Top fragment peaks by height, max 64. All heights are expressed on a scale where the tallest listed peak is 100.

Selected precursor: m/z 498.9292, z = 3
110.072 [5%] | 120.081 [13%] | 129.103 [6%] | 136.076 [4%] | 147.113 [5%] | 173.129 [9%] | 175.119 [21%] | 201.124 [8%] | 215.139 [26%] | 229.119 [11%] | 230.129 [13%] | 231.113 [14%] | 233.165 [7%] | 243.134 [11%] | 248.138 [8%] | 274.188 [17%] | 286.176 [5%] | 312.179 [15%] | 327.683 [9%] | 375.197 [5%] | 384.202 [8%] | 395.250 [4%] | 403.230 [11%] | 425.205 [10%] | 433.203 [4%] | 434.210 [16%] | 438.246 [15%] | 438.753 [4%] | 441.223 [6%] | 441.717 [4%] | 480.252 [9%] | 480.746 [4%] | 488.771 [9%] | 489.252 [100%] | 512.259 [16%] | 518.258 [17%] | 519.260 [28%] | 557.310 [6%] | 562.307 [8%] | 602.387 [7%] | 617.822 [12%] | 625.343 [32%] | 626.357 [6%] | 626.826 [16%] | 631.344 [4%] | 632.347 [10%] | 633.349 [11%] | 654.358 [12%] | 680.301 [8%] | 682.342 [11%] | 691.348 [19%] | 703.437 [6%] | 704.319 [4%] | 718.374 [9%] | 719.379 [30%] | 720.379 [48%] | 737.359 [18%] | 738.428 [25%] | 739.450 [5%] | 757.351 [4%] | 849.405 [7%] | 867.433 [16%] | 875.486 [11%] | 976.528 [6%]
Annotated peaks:
y1: 175.119
y2: 312.179
y3: 441.223
y4: 512.259
y5: 625.343
y6: 738.428
y7: 875.486
y7(2+): 438.246
y8: 976.528
y8(2+): 488.771
y9(2+): 562.307
y10(2+): 626.826
y11(2+): 691.348
b2: 243.134
b6: 757.351
y10-H2O(2+): 617.822
y11-H2O(2+): 682.342
a2: 215.139
H immonium: 110.072
F immonium: 120.081
Rank 1: LEEFTHLLAEHR, 0.99
Formula: C67H103N19O20
Bond coverage: 11 of 11
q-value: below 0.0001
Order taken from the database: none

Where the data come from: This one is from Moorella thermoacetica ATCC 39073. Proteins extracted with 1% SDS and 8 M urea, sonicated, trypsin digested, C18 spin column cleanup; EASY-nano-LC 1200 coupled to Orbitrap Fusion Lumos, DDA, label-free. The sample: strain: ATCC 39073. The digesting enzyme was trypsin. Instrument used: Orbitrap Fusion Lumos. Fragmentation used: HCD.